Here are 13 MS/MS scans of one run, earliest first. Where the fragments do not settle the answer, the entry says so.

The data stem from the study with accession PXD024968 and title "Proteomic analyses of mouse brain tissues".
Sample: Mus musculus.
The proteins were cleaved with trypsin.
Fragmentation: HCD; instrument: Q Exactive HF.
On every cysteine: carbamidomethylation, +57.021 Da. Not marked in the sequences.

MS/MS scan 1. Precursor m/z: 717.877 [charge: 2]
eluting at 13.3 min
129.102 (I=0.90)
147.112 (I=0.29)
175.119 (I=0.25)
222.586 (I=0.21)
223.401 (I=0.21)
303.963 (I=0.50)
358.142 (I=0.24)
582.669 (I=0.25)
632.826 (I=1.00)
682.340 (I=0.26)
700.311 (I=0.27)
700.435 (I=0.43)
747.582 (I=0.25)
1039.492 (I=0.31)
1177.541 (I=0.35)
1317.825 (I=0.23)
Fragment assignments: nothing assigned
Likeliest peptide: no confident match

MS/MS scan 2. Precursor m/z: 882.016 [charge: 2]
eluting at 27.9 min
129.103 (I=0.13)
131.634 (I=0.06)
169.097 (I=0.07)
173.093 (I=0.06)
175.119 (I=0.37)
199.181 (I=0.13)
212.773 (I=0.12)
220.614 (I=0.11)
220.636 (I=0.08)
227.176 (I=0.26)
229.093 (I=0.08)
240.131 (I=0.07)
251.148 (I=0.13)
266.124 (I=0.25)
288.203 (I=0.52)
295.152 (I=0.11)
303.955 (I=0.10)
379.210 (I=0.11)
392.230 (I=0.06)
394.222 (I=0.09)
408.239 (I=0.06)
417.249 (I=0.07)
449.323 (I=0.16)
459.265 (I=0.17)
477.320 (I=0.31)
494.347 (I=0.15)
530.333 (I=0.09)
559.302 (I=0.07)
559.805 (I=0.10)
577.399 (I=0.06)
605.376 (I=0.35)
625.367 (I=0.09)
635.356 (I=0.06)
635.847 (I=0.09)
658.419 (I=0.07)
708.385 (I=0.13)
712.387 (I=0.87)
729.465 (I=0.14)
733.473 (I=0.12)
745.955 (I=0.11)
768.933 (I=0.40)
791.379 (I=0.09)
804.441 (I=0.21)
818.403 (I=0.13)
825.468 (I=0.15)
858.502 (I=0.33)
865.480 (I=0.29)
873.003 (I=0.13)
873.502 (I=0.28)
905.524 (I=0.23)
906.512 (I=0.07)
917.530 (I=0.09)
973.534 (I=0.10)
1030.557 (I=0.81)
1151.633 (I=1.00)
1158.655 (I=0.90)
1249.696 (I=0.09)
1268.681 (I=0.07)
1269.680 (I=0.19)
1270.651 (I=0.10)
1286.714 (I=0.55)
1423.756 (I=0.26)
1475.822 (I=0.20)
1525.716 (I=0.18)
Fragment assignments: 175.119 = y(1) +R | 288.203 = y(2) +I | 417.249 = y(3) +E | 530.333 = y(4) +L | 658.419 = y(5) +K | 729.465 = y(6) +A | 858.502 = y(7) +E | 973.534 = y(8) +D | 1030.557 = y(9) +G | 1158.655 = y(10) +K | 1286.714 = y(11) +Q | 1423.756 = y(12) +H | 712.387 = y(12)++ | 768.933 = y(13)++ +I | 825.468 = y(14)++ +L | 227.176 = b(2) +IL | 477.320 = b(4) +IH | 605.376 = b(5) +Q | 733.473 = b(6) +K | 905.524 = b(8) +GD | 1475.822 = b(13) | 1268.681 = y(11)-H2O | 1269.680 = y(11)-NH3 | 635.356 = y(11)-NH3++ | 199.181 = a(2) | 449.323 = a(4) | 873.003 = prec-H2O++ | 873.502 = prec-NH3++ | 251.148 = internal IH | 266.124 = internal HQ | 379.210 = internal IHQ | 394.222 = internal HQK
Likeliest peptide: ILIHQKGDEAKLEIR - 0.99

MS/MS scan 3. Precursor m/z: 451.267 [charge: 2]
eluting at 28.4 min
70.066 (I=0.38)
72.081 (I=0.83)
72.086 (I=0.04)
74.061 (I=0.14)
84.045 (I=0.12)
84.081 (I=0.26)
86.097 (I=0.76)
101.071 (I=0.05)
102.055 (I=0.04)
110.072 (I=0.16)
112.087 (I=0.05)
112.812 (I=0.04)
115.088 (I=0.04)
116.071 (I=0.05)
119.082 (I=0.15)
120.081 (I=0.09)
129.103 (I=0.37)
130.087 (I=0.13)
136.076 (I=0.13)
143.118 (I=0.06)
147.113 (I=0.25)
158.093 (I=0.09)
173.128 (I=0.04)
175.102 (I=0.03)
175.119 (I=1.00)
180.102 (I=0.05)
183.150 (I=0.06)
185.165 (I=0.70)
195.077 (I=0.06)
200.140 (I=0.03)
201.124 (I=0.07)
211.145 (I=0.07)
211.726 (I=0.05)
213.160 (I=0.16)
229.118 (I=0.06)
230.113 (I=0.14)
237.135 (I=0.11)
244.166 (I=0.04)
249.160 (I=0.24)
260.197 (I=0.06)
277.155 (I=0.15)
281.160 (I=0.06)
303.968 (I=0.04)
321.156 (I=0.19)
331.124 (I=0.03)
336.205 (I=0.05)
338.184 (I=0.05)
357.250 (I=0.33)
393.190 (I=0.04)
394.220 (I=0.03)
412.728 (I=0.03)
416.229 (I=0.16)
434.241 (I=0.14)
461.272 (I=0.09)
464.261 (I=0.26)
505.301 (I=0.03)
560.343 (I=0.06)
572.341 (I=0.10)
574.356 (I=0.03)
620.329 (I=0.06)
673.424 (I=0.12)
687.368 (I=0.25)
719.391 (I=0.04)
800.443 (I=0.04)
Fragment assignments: nothing assigned
Likeliest peptide: no reliable match

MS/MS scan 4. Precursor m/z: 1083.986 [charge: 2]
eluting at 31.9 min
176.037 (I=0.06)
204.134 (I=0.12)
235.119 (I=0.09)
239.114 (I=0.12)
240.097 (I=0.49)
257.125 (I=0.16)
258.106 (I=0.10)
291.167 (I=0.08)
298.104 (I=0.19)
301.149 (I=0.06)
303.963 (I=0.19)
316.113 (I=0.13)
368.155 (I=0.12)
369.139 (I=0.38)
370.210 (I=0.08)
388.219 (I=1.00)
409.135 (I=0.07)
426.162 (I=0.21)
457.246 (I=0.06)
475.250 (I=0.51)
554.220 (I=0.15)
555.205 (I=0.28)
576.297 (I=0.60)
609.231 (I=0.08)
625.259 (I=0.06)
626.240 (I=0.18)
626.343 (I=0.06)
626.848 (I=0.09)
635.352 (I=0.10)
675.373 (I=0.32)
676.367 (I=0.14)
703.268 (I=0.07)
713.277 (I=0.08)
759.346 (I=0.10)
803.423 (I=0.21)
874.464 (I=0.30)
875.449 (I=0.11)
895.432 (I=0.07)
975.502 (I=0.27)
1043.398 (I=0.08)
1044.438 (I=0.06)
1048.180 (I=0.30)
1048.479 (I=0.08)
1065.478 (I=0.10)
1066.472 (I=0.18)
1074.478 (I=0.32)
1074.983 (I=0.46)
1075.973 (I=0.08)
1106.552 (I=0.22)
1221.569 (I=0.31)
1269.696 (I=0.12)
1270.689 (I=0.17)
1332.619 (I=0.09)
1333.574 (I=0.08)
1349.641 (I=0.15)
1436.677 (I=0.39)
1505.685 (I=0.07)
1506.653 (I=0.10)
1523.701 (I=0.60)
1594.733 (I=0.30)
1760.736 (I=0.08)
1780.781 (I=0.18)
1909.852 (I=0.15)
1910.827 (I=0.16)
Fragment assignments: nothing assigned
Likeliest peptide: no peptide assigned

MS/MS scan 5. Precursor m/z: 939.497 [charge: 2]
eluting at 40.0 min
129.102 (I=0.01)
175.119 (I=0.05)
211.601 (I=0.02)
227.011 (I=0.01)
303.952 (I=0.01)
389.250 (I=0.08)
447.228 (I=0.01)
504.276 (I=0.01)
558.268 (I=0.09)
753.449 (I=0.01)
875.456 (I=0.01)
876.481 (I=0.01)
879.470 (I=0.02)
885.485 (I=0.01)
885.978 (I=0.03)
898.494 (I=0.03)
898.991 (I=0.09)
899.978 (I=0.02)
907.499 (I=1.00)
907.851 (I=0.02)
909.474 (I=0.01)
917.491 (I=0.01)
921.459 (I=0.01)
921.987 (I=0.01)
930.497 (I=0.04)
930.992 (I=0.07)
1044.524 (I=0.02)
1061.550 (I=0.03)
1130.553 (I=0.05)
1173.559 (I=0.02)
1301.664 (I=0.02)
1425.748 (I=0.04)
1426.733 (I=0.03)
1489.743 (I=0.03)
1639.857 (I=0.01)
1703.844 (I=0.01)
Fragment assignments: 175.119 = y(1) +R | 389.250 = y(3) +TL | 504.276 = y(4) +D | 1061.550 = y(9) | 447.228 = b(4) | 1489.743 = b(13) | 1044.524 = y(9)-NH3 | 1173.559 = y(10)-NH3 | 1301.664 = y(11)-NH3 | 753.449 = b(7)-CH4SO | 1425.748 = b(13)-CH4SO | 907.499 = prec-CH4SO++ | 930.497 = prec-H2O++ | 930.992 = prec-NH3++
Likeliest peptide: IM[Oxidation]SVIKEWGTGRDTLR - 0.90

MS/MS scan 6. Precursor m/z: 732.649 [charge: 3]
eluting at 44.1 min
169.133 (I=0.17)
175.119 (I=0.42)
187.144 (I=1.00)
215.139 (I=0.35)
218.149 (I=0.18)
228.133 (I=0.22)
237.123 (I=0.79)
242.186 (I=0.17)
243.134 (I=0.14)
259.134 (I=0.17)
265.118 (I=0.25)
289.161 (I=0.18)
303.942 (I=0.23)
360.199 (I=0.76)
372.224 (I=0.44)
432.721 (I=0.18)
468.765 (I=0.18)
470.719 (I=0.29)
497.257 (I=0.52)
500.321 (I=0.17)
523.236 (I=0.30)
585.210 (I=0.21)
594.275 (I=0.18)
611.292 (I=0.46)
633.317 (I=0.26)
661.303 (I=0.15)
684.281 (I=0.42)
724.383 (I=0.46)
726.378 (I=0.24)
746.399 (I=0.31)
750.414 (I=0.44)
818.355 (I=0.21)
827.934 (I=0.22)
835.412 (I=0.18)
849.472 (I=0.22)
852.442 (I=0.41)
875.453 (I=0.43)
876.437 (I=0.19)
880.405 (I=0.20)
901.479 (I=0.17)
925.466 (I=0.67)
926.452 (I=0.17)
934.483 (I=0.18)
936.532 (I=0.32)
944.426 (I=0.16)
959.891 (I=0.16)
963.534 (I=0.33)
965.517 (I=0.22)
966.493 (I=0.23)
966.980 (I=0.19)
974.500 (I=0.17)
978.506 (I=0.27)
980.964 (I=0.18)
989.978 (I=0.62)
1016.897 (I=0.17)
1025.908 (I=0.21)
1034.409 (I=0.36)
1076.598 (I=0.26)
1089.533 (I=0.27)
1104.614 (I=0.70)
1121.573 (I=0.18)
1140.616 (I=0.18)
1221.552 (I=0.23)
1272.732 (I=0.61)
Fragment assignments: nothing assigned
Likeliest peptide: no confident match

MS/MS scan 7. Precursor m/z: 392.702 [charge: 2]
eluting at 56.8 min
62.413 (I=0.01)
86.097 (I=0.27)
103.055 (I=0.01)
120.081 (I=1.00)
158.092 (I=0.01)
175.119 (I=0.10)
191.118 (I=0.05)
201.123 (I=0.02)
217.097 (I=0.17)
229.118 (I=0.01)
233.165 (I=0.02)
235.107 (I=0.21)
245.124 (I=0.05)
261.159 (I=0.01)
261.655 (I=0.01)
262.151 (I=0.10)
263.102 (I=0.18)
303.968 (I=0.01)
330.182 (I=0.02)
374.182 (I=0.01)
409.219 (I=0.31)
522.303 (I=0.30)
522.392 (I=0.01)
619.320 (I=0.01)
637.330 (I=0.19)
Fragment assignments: nothing assigned
Likeliest peptide: unidentified

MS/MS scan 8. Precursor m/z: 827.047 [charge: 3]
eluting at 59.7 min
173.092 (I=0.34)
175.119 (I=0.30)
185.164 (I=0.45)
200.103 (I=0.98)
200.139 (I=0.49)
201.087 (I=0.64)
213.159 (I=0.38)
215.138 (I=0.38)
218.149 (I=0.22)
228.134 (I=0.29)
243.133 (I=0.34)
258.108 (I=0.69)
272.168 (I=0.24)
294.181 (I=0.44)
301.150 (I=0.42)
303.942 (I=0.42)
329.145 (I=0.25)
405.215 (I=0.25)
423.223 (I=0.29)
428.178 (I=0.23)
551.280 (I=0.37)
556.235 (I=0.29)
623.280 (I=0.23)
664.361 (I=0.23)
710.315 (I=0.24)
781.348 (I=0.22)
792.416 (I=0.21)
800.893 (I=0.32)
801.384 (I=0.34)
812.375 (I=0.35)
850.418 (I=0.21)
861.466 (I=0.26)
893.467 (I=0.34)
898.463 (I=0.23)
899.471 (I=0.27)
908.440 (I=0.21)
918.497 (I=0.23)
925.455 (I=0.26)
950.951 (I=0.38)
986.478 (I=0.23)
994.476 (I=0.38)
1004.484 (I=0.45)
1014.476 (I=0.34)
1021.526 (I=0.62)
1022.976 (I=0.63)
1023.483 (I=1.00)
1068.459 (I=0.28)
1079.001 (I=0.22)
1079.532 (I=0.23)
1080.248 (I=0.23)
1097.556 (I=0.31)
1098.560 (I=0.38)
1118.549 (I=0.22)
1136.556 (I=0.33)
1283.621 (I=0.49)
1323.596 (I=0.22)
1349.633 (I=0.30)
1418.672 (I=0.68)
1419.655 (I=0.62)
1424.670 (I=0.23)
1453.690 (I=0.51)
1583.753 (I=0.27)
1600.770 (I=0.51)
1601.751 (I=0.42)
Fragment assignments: nothing assigned
Likeliest peptide: unknown

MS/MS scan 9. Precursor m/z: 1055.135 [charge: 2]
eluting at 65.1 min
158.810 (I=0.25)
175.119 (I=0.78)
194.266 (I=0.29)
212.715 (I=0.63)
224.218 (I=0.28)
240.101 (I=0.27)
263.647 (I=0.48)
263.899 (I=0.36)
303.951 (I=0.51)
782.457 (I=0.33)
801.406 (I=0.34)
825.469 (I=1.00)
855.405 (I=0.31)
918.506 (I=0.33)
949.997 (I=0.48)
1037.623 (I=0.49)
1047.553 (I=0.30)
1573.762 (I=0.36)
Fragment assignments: nothing assigned
Likeliest peptide: none found

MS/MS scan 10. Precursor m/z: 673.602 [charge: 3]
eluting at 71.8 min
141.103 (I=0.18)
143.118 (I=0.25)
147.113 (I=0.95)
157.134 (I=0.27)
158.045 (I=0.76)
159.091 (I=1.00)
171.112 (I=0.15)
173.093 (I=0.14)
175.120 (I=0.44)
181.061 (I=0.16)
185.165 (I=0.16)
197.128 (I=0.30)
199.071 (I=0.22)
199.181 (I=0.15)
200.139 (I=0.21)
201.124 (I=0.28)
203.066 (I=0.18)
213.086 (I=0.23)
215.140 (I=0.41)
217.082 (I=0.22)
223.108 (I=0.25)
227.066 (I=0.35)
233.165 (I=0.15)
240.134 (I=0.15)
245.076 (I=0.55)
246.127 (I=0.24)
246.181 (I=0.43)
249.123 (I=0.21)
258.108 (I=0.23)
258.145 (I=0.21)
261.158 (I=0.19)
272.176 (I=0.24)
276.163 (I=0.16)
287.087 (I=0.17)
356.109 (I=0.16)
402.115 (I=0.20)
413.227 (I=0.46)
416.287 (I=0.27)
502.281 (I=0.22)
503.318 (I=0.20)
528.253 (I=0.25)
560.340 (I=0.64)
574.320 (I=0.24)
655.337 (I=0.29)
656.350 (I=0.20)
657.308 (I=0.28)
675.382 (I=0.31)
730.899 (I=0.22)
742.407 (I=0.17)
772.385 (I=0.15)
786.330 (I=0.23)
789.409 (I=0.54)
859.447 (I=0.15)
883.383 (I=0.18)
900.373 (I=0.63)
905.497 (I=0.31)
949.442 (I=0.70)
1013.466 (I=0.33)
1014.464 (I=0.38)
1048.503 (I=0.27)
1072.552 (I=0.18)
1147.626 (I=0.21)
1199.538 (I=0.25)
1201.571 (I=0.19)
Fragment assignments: nothing assigned
Likeliest peptide: no confident match

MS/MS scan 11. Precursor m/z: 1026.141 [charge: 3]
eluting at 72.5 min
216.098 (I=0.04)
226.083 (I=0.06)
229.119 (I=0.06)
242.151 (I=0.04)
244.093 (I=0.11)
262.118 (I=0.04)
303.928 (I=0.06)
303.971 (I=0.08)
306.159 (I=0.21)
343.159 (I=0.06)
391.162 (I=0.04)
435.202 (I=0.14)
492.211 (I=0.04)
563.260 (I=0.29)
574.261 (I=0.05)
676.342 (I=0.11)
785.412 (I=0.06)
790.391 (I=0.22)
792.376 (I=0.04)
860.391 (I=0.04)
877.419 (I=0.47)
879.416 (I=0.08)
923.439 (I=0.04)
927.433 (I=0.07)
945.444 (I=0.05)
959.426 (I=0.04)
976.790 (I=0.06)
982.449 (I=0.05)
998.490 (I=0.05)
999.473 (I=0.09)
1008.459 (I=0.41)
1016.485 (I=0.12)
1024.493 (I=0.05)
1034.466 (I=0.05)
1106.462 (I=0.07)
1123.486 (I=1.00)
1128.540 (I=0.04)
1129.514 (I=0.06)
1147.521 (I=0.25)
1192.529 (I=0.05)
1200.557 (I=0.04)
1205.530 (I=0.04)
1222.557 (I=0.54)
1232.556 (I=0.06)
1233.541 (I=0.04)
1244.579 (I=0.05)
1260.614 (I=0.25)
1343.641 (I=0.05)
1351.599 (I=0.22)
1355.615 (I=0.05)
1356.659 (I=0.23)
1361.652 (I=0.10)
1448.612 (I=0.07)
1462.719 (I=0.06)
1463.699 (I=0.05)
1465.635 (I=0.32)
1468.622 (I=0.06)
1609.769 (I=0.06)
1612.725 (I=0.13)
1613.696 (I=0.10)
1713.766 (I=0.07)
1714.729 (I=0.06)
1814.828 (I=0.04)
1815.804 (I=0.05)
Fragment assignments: nothing assigned
Likeliest peptide: not identified

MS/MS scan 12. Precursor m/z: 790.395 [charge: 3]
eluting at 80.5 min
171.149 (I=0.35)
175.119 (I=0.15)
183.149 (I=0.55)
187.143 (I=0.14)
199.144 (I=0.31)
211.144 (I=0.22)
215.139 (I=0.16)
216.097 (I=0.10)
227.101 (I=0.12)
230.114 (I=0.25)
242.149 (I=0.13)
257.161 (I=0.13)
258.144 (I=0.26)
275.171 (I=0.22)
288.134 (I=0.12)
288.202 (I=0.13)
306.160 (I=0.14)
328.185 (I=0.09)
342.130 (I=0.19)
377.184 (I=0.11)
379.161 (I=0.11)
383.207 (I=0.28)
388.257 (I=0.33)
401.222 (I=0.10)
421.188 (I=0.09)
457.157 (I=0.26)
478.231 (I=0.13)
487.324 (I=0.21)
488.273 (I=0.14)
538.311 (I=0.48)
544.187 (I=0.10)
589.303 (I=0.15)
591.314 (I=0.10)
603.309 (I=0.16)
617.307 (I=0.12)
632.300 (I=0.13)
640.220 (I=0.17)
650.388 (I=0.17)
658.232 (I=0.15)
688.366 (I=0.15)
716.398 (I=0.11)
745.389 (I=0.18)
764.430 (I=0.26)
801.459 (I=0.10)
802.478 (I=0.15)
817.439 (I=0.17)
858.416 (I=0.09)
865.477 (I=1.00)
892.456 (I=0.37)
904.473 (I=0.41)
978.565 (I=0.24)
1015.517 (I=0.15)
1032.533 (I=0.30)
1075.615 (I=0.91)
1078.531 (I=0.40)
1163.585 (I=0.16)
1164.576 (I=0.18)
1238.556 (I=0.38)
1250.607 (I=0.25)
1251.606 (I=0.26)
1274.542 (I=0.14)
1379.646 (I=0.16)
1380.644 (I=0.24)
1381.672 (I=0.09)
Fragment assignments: nothing assigned
Likeliest peptide: unknown

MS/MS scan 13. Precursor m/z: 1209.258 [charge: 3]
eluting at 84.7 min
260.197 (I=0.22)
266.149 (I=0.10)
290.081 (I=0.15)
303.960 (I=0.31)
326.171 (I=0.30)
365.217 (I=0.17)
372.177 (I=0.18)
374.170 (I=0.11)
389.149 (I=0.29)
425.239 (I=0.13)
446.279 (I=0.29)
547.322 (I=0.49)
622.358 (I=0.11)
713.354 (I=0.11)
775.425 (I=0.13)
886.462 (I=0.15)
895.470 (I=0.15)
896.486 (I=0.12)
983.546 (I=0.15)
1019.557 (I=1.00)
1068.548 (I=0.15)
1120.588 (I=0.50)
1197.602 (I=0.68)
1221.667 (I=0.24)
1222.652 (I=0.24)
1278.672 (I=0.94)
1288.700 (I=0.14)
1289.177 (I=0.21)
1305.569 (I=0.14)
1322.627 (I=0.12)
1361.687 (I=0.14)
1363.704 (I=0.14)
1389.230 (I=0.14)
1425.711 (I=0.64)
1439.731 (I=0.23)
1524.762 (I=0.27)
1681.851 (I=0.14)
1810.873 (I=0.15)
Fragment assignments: nothing assigned
Likeliest peptide: unassigned